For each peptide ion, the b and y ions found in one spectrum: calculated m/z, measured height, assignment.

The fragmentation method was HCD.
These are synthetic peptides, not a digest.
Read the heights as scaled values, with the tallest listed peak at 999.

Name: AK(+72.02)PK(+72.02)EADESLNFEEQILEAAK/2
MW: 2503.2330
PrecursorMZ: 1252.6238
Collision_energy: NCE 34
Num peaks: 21
147.11 376 y(1)
218.15 337 y(2)
272.16 654 b(2)
289.19 625 y(3)
369.21 171 b(3)
418.23 780 y(4)
531.31 999 y(5)
644.40 490 y(6)
772.46 396 y(7)
901.50 366 y(8)
1030.54 552 y(9)
1108.53 180 b(18) 2+
1117.05 501 y(19) 2+
1177.61 406 y(10)
1291.65 731 y(11)
1404.74 376 y(12)
1491.77 525 y(13)
1620.81 357 y(14)
1735.84 310 y(15)
1806.88 405 y(16)
1935.92 312 y(17)

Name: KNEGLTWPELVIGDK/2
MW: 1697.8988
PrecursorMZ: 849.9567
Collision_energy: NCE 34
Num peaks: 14
147.11 540 y(1)
243.15 127 b(2)
262.14 192 y(2)
319.16 539 y(3)
432.25 641 y(4)
531.31 266 y(5)
542.29 117 b(5)
644.40 147 y(6)
829.42 248 b(7)
870.49 999 y(8)
1056.57 201 y(9)
1157.62 227 y(10)
1168.60 143 b(10)
1267.67 195 b(11)

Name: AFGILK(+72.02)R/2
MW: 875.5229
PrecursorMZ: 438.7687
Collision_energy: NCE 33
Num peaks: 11
175.12 160 y(1)
219.11 126 b(2)
276.13 101 b(3)
301.21 8 y(4) 2+
375.24 84 y(2)
389.22 4 b(4)
403.25 4 y(6) 2+
488.32 320 y(3)
601.40 99 y(4)
658.42 999 y(5)
805.49 54 y(6)

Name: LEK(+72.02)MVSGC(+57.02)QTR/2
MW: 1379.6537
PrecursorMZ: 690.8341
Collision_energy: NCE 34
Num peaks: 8
175.12 174 y(1)
243.13 190 b(2)
276.17 58 y(2)
404.23 59 y(3)
443.25 999 b(3)
574.29 99 b(4)
621.28 84 y(5)
977.44 38 b(8)

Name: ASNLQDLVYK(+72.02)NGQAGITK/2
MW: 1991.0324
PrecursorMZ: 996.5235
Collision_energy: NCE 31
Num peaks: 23
147.11 999 y(1)
159.08 61 b(2)
248.16 18 y(2)
273.12 95 b(3)
361.24 2 y(3)
386.20 97 b(4)
418.27 60 y(4)
489.30 24 y(5)
514.26 63 b(5)
674.38 33 y(7)
682.38 11 y(12) 2+
742.37 12 b(7)
788.43 69 y(8)
841.44 57 b(8)
860.47 846 y(15) 2+
872.95 4 b(16) 2+
923.47 29 b(17) 2+
988.54 47 y(9)
1151.61 111 y(10)
1204.62 14 b(10)
1250.67 54 y(11)
1375.69 19 b(12)
1478.78 43 y(13)

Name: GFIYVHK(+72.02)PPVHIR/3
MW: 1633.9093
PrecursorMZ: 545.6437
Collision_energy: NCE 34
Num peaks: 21
175.12 135 y(1)
205.10 134 b(2)
213.13 13 y(3) 2+
288.20 26 y(2)
311.20 16 y(5) 2+
318.18 74 b(3)
359.72 60 y(6) 2+
425.26 81 y(3)
459.78 37 y(7) 2+
481.24 8 b(4)
524.33 30 y(4)
528.31 165 y(8) 2+
577.84 35 y(9) 2+
621.38 138 y(5)
659.37 58 y(10) 2+
715.92 38 y(11) 2+
718.44 999 y(6)
917.49 25 b(7)
918.55 216 y(7)
1055.61 71 y(8)
1154.68 16 y(9)

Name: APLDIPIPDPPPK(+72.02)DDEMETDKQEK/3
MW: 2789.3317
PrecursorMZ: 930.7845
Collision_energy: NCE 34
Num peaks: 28
147.11 213 y(1)
169.10 130 b(2)
276.16 81 y(2)
282.18 78 b(3)
397.21 703 b(4)
404.21 67 y(3)
504.74 18 y(8) 2+
510.29 251 b(5)
532.31 146 y(4)
607.34 66 b(6)
647.34 47 y(5)
720.43 79 b(7)
748.38 95 y(6)
832.87 137 y(13) 2+
877.43 58 y(7)
881.40 433 y(14) 2+
929.92 999 y(15) 2+
932.51 98 b(9)
1008.47 59 y(8)
1021.98 184 b(18) 2+
1029.56 25 b(10)
1035.96 33 y(17) 2+
1137.51 73 y(9)
1252.54 63 y(10)
1367.56 83 y(11)
1664.73 141 y(13)
1761.78 88 y(14)
1858.84 85 y(15)

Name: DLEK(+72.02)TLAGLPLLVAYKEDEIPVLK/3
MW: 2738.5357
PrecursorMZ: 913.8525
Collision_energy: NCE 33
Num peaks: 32
147.11 153 y(1)
229.12 434 b(2)
260.20 326 y(2)
330.17 440 b(5) 2+
358.16 169 b(3)
359.27 30 y(3)
456.32 999 y(4)
535.81 16 y(9) 2+
558.28 217 b(4)
569.40 113 y(5)
652.86 22 y(11) 2+
659.32 112 b(5)
698.44 57 y(6)
702.39 22 y(12) 2+
758.93 67 y(13) 2+
813.47 75 y(7)
815.48 26 y(14) 2+
864.00 444 y(15) 2+
900.47 15 b(8)
920.55 39 y(16) 2+
942.51 165 y(8)
949.06 112 y(17) 2+
984.57 182 y(18) 2+
1041.12 58 y(19) 2+
1070.61 159 y(9)
1091.64 72 y(20) 2+
1233.67 237 y(10)
1304.71 377 y(11)
1403.78 260 y(12)
1516.86 87 y(13)
1629.95 33 y(14)
1727.00 238 y(15)